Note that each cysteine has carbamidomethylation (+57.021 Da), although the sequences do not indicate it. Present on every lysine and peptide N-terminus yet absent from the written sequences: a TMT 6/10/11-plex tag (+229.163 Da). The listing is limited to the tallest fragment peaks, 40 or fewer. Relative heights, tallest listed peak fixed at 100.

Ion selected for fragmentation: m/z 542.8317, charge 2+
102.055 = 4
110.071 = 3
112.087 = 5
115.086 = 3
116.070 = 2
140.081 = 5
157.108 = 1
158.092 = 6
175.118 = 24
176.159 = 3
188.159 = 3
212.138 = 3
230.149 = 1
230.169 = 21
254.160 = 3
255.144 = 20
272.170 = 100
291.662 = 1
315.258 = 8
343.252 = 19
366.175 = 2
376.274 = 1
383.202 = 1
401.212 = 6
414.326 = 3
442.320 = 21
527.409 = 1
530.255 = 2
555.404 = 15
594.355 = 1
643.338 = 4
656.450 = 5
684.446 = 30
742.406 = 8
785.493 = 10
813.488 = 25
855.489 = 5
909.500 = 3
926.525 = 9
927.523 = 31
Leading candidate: LVLEEPR (confident, 99%)
Elemental formula: C46[13C]4H86N11[15N]O14 | Monoisotopic mass: 1083.6491 Da | Cleavages seen: 6 of 6 | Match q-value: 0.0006 | Observed mass: 1083.649 Da
Labelled peaks:
ion	m/z
imm E	102.055
imm R-NH3	112.087
y1-H2O+	157.108
y1-NH3+	158.092
y1+	175.118
whole tag	230.169
y2-H2O+	254.160
y2-NH3+	255.144
y2+	272.170
a1+	315.258
b1+	343.252
y3-H2O+	383.202
y3+	401.212
a2+	414.326
b2+	442.320
a3+	527.409
y4+	530.255
b3+	555.404
y5+	643.338
a4+	656.450
b4+	684.446
y6+	742.406
a5+	785.493
b5+	813.488

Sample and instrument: Sample organism: Nematostella vectensis. Experimental condition: material: decellularized mesoglea (extracellular matrix). Digestion was done with trypsin. MS used: Q Exactive.